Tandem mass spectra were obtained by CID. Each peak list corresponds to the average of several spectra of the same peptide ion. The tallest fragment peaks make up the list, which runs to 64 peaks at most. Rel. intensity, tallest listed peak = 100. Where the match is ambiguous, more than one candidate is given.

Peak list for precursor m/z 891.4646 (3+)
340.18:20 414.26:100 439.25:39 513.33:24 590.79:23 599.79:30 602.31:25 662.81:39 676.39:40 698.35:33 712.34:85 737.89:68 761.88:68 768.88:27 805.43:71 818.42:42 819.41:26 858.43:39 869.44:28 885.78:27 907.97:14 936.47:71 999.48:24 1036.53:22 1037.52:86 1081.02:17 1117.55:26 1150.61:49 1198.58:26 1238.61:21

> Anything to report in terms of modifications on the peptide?
Negative.

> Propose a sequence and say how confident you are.
#1 VPEIYWAHTTPQVLTMEYVPGIK | 0.99

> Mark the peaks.
414.26 y4, 1037.52 y9, 712.34 b12(2+), 805.43 y7, 936.47 y8, 761.88 b13(2+), 737.89 y13(2+), 1150.61 y10, 818.42 b14(2+), 676.39 y6, 439.25 b4, 858.43 y22(3+), 599.79 b10(2+), 885.78 prec-NH3(3+), 1198.58 b10, 1117.55 y19(2+), 602.31 b5, 513.33 y5, 590.79 b10-H2O(2+), 1238.61 y21(2+), 340.18 internal PEI